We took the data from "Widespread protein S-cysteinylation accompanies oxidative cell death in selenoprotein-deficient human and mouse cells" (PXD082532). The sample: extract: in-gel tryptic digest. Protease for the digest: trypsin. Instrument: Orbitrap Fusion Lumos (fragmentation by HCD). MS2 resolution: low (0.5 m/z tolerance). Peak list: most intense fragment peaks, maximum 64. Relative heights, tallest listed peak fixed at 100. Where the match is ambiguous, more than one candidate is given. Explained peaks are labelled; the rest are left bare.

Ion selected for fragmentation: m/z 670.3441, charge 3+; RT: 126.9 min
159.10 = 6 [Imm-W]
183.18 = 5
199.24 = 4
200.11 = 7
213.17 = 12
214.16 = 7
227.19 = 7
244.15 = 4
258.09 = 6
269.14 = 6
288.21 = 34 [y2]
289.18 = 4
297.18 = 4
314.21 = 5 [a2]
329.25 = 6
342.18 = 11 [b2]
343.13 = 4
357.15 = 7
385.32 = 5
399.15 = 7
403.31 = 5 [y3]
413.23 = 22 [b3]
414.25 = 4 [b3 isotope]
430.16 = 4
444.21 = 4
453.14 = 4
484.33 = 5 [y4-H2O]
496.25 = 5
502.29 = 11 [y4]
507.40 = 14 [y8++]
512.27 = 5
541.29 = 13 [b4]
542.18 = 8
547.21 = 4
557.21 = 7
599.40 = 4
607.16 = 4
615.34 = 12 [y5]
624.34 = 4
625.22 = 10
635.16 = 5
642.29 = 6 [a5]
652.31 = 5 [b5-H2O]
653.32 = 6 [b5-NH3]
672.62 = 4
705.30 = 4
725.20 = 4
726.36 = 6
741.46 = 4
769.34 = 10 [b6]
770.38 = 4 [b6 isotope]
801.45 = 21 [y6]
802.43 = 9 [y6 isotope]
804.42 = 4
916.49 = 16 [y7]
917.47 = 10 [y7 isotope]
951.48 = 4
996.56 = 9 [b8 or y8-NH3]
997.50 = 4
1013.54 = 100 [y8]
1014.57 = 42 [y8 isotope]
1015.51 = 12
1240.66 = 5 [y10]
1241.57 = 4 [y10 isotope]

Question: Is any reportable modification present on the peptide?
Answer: Yes, the following: N-ethylmaleimide on C1.

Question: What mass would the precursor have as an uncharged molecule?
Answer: 2008.010 Da [(m/z − 1.00728) × 3].

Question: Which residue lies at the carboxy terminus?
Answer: R, that is, arginine.

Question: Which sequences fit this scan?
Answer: {"C(nem)LAQEVNIPDWIVDLR": "99%"}

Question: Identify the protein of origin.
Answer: Ribosomal biogenesis protein LAS1L (LAS1L, Q9Y4W2, Homo sapiens), residues 140 to 155.

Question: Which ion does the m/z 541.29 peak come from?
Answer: m/z 541.29 is b4: the first 4 residues (CLAQ), charge 1+.

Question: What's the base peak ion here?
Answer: The ion observed at m/z 1013.54 is y8. It represents the last 8 residues (PDWIVDLR), charge 1+.